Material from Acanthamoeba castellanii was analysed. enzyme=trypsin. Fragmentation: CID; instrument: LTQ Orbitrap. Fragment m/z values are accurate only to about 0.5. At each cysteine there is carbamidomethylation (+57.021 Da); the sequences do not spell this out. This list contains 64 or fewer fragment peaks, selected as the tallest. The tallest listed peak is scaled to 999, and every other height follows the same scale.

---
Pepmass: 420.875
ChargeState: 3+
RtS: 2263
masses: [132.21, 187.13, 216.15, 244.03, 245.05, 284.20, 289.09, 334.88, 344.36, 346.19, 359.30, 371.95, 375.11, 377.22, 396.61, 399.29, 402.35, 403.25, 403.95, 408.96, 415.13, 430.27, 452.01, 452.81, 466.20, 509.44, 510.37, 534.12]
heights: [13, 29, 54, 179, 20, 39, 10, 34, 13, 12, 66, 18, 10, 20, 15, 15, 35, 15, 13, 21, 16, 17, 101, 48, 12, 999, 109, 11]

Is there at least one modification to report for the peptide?
Negative.

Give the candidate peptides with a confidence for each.
GWDAYTHVVGR
Est. probability: 99%

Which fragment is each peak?
244.03 (b2+), 284.20 (y5++), 334.88 (y6++), 359.30 (b3+), 452.01 (y8++), 509.44 (y9++)